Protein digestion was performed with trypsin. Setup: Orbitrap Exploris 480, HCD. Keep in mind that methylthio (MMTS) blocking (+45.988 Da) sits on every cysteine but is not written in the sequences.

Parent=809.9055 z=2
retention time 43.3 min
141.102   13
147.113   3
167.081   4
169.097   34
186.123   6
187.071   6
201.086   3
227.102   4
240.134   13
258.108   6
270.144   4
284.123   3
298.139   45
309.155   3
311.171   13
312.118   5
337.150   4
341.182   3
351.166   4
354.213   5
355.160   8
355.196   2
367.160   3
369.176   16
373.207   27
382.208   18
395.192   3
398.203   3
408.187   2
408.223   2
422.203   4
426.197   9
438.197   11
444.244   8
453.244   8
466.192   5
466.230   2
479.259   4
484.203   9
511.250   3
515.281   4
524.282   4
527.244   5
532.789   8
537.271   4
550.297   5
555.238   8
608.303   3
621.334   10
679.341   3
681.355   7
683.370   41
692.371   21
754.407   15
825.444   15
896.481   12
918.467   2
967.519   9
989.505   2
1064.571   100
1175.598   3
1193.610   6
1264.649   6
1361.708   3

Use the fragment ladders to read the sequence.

The precursor sits at m/z 809.9055 with charge 2+, so the neutral mass is 1617.796 Da.

y ladder (C-terminus first), start = water + proton (19.018):
y1 147.113: +128.095 = K
y3 373.207: +226.094 = a mass that would fit E + P
y4 444.244: +71.037 = A
y5 515.281: +71.037 = A
y7 683.370: +168.089 = a mass that would fit A + P
y8 754.407: +71.037 = A
y9 825.444: +71.037 = A
y10 896.481: +71.037 = A
y11 967.519: +71.038 = A
y12 1064.571: +97.052 = P
y13 1193.610: +129.039 = E
y14 1264.649: +71.039 = A
y15 1361.708: +97.059 = P
Last y ion to whole peptide (MH+): 257.10 = a mass that would fit E + Q

Beginning at a proton (1.007), read the b ions from the N-terminus:
b ion 187.071: +186.064 = a mass that would fit W, or A + D, or E + G
b ion 258.108: +71.037 = A
b ion 355.160: +97.052 = P
b ion 426.197: +71.037 = A
b ion 555.238: +129.041 = E

Result: [186.064]APAEPAAAA[168.089]AA[226.094]K, incomplete where a mass is shown.

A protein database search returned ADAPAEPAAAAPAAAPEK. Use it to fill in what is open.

- AD: calculated 186.064, observed 186.064
- PA: calculated 168.090, observed 168.089
- PE: calculated 226.095, observed 226.094
Total: 1617.800 Da calculated, 1617.796 Da from the precursor.

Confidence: firm
Peaks accounted for:
| m/z | ion |
|---|---|
| 147.113 | y1+ |
| 373.207 | y3+ |
| 444.244 | y4+ |
| 515.281 | y5+ |
| 683.370 | y7+ |
| 754.407 | y8+ |
| 825.444 | y9+ |
| 896.481 | y10+ |
| 967.519 | y11+ |
| 1064.571 | y12+ |
| 532.789 | y12++ |
| 1193.610 | y13+ |
| 1264.649 | y14+ |
| 1361.708 | y15+ |
| 681.355 | y15++ |
| 187.071 | b2+ |
| 258.108 | b3+ |
| 355.160 | b4+ |
| 426.197 | b5+ |
| 555.238 | b6+ |
| 355.196 | y3-H2O+ |
| 1175.598 | y13-H2O+ |
| 337.150 | b4-H2O+ |
| 408.187 | b5-H2O+ |
| 398.203 | a5+ |
| 527.244 | a6+ |
| 141.102 | AP-CO internal |
| 169.097 | AP internal |
| 201.086 | AE internal |
| 227.102 | EP internal |
| 240.134 | APA internal |
| 284.123 | DAP internal |
| 298.139 | PAE internal |
| 311.171 | PAAA internal |
| 369.176 | APAE internal |
| 382.208 | PAAAA internal |
| 395.192 | PAEP internal |
| 408.223 | PAAAP internal |
| 466.230 | PAEPA internal |
| 479.259 | PAAAAP internal |